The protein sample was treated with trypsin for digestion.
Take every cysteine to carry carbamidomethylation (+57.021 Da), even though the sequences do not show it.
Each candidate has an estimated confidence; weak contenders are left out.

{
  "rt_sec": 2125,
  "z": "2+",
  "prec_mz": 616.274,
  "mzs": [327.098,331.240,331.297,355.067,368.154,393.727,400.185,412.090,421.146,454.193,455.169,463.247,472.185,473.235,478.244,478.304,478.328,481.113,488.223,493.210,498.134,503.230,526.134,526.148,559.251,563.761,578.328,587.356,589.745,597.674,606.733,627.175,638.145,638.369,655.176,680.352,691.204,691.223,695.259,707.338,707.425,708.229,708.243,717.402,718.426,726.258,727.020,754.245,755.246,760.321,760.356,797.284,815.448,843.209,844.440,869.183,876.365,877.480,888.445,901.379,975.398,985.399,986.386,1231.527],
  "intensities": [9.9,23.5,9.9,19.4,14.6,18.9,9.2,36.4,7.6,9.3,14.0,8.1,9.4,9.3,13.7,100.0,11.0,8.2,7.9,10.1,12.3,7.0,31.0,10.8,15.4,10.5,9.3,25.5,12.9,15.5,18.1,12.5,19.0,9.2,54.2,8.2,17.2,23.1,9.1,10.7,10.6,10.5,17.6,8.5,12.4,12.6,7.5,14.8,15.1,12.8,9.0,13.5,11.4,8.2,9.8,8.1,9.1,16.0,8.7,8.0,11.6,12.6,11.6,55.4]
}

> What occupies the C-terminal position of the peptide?
Lysine, symbol K.

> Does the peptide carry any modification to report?
Yes, report cyclisation to pyroglutamate on the N-terminus and phosphorylation on Y2.

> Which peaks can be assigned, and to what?
478.304 y4 | 877.480 y8 | 355.067 b2 +[-17.0265]-QY[+79.9663] | 412.090 b3 +G | 526.134 b4 +N | 655.176 b5 +E | 754.245 b6 +V | 638.145 b5-NH3 | 400.185 int. GNEV

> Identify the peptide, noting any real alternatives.
[-17.0265]-QY[+79.9663]GNEVFLAK - 0.99

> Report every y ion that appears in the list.
y4 and y8.

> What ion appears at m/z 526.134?
That's b4 at m/z 526.134, in other words the first 4 residues (QYGN), charge 1+.

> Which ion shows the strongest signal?
For m/z 478.304, the assignment is y4: the last 4 residues (FLAK), charge 1+.